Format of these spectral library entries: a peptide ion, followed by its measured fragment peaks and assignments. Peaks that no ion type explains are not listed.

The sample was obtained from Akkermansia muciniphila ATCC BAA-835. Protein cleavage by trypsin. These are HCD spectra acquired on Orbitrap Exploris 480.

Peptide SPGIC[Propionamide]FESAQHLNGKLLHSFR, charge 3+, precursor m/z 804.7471
110.071 <30.9> immonium H
155.081 <14.4> internal PG
157.097 <29.7> a2
175.119 <18.8> y1
185.092 <20.7> b2
242.114 <59.8> b3
327.203 <39.7> a4
355.198 <19.0> b4
546.283 <13.1> y4
659.368 <12.2> y5
661.380 <17.0> y11^2+
772.450 <15.2> y6
775.737 <30.6> y20^3+
795.931 <34.5> y14-NH3^2+
868.963 <20.6> y15^2+
900.531 <16.9> y7
942.499 <37.9> y16^2+
1021.015 <17.3> y17-NH3^2+
1029.526 <100.0> y17^2+
1071.612 <32.3> y9
1086.071 <12.2> y18^2+
1114.583 <35.6> y19^2+
1184.693 <15.1> y10
1321.740 <11.7> y11
Confidence: 90%

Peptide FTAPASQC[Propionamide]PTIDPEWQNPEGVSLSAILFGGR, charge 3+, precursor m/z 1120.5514
159.092 <40.6> immonium W
199.108 <9.5> internal PT
227.103 <22.3> internal PE
231.113 <9.3> b2-H2O
284.124 <16.9> internal PEG
289.162 <33.4> y3
302.150 <11.1> b3-H2O
315.144 <11.0> internal WQ
342.129 <15.1> internal DPE
383.192 <13.7> internal PEGV
384.188 <14.6> internal PASQ
413.182 <11.2> internal PEW
427.220 <13.8> internal PTID
429.186 <9.4> internal WQN
436.231 <35.2> y4
528.207 <7.7> internal DPEW
541.240 <19.5> internal PEWQ
549.314 <42.7> y5
558.232 <15.0> internal EWQN
653.316 <6.5> internal PTIDPE
655.281 <22.0> internal PEWQN
662.401 <20.1> y6
685.328 <9.5> b7-H2O
701.888 <41.1> y14^2+
703.341 <17.5> b7
733.438 <23.0> y7
820.470 <55.5> y8
849.389 <6.1> a8
859.380 <16.3> b8-H2O
877.387 <35.8> b8
933.555 <22.6> y9
1020.585 <100.0> y10
1029.034 <10.0> y19^2+
1029.532 <19.6> y19^2+ 13C
1170.565 <13.7> b11-H2O
1171.574 <13.8> b11-H2O 13C
1176.676 <39.0> y12
1188.573 <23.4> b11
1303.602 <21.8> b12
1304.606 <23.1> b12 13C
1402.772 <99.0> y14
1516.812 <26.6> y15
1517.817 <28.1> y15 13C
1529.690 <8.5> b14
1644.885 <6.6> y16
Confidence: 90%

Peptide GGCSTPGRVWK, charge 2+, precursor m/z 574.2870
115.050 <4.8> b2
129.102 <11.2> y1-H2O
130.086 <3.9> y1-NH3
147.113 <7.5> y1
159.091 <4.0> immonium W
171.076 <4.7> internal ST-H2O
189.086 <1.8> internal ST
218.059 <8.8> b3
287.080 <2.5> b4-H2O
305.091 <3.2> b4
333.192 <4.0> y2
371.721 <14.8> y6^2+
378.144 <2.1> a5
388.128 <6.6> b5-H2O
406.139 <3.1> b5
413.240 <1.6> y7-H2O^2+
422.245 <5.1> y7^2+
465.761 <3.6> y8^2+
517.267 <4.6> y9^2+
545.777 <2.0> y10^2+
565.283 <3.4> parent-H2O^2+
596.330 <2.6> internal PGRVW
645.383 <6.2> y5
716.311 <3.2> b8
725.412 <5.8> y6-NH3
742.435 <100.0> y6
787.386 <4.2> a9
815.383 <5.9> b9
843.483 <12.6> y7
930.516 <7.8> y8
973.462 <3.3> a10
1001.460 <6.6> b10
1033.516 <2.8> y9
Confidence: 99%